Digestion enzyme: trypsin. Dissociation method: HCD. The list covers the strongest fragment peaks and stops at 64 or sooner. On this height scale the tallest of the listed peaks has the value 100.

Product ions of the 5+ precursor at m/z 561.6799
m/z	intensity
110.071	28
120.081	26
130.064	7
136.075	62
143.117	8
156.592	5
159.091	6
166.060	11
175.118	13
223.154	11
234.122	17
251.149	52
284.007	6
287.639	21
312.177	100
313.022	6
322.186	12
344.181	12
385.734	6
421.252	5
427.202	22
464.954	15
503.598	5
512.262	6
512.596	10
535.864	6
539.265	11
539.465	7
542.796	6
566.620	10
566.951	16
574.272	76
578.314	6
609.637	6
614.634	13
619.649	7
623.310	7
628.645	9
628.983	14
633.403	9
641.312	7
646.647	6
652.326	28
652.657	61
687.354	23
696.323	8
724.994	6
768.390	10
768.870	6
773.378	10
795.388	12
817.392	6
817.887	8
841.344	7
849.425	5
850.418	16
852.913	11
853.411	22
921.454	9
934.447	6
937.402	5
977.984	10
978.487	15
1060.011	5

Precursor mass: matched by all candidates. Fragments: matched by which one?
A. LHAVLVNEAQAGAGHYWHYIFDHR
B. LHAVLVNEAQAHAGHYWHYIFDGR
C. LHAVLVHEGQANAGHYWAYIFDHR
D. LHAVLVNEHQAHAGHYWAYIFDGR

C

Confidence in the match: confident, 99%
Fragment annotation:
175.118 y1
312.177 y2
156.592 y2^2
427.202 y3
574.272 y4
287.639 y4^2
687.354 y5
344.181 y5^2
850.418 y6
921.454 y7
251.149 b2
322.186 b3
421.252 b4
633.403 b6
385.734 b7^2
542.796 b10^2
578.314 b11^2
512.262 b15^3
849.425 b16^2
566.620 b16^3
628.645 b17^3
977.984 b18^2
652.326 b18^3
223.154 a2
110.071 immonium H
120.081 immonium F
136.075 immonium Y
159.091 immonium W
512.596 b15^3 M+1
566.951 b16^3 M+1
628.983 b17^3 M+1
652.657 b18^3 M+1
978.487 b18^2 M+1